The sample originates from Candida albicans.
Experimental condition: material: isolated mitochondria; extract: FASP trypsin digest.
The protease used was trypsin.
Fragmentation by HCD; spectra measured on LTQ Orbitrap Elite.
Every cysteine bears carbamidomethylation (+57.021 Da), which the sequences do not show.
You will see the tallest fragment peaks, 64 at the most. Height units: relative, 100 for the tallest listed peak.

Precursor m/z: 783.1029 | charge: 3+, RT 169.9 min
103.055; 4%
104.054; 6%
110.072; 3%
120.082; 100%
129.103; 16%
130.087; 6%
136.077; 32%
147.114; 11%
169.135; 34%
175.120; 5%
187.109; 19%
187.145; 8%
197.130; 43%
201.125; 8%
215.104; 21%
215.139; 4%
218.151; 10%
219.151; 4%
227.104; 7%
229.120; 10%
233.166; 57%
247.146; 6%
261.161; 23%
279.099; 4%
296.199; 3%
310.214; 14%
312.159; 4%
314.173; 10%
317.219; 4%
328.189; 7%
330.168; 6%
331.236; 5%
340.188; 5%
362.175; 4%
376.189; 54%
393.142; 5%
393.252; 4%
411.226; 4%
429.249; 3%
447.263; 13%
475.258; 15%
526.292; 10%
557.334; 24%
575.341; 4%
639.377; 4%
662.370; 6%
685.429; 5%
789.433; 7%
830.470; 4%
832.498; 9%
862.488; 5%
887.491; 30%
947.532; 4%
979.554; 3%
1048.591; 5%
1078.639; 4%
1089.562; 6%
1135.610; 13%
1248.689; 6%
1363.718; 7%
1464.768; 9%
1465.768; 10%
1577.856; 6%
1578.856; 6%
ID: FIDVVPVLTDLSTDFKPELAK (high)
PTMs: none | Precursor mass error: +6.2 ppm | Explained intensity: 85% | Bonds covered: 16 of 20 | Species: Candida albicans | Measured neutral mass: 2346.287 Da
Fragment assignments: 120.08 is immonium F | 129.10 is y1-H2O | 130.09 is y1-NH3 | 147.11 is y1 | 169.14 is internal VP-CO | 187.11 is internal DV-CO | 187.15 is internal LT-CO | 197.13 is internal VP | 201.13 is y2-NH3 | 215.10 is internal DV | 215.14 is internal LT | 218.15 is y2 | 227.10 is internal PE | 229.12 is internal ID | 233.17 is a2 | 261.16 is b2 | 296.20 is internal VVP | 310.21 is internal PVL | 312.16 is internal LTD-H2O | 314.17 is internal DVV | 328.19 is internal IDV | 330.17 is internal LTD | 331.24 is y3 | 340.19 is internal PEL | 376.19 is b3 | 411.23 is internal DVVP | 447.26 is a4 | 475.26 is b4 | 526.29 is internal PVLTD | 557.33 is y5 | 639.38 is internal PVLTDL | 685.43 is y6 | 789.43 is y14++ | 832.50 is y7 | 887.49 is y16++ | 947.53 is y8 | 1135.61 is y10 | 1248.69 is y11 | 1363.72 is y12 | 1464.77 is y13 | 1465.77 is y13 isotope | 1577.86 is y14 | 1578.86 is y14 isotope